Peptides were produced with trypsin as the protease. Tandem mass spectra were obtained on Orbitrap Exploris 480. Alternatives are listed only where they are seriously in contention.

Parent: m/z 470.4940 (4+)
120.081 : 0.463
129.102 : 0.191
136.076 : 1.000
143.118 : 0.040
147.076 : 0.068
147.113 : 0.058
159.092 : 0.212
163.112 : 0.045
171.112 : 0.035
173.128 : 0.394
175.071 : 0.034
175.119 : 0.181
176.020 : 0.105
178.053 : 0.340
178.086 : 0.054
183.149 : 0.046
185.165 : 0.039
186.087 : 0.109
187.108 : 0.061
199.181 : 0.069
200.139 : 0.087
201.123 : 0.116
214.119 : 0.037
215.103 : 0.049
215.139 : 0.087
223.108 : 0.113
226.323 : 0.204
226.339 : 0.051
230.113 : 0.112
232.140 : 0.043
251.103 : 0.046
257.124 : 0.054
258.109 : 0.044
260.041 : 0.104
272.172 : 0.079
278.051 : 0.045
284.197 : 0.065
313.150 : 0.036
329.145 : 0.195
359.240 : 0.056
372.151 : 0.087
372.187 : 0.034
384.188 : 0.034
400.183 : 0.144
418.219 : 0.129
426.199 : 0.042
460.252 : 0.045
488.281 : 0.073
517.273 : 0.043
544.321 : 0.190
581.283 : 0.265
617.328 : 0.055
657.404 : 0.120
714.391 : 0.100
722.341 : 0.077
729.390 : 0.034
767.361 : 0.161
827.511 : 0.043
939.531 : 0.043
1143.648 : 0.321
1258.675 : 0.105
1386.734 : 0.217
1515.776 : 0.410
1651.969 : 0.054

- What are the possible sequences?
  YSLEQDIREKEEAIR
Reliability: very high, 99%
Lower-ranked matches: nothing close

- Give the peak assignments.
  Imm-Y (136.076), y1 (175.119), a2 (223.108), b2 (251.103), y3 (359.240), y4 (488.281), y5 (617.328), y9 (1143.648), y10 (1258.675), y11 (1386.734), y12 (1515.776)
Further peaks fit a co-eluting peptide: LGIIGVVNR [z=2] - b2 (171.112), b3 (284.197), y5 (544.321), y6 (657.404), y8 (827.511)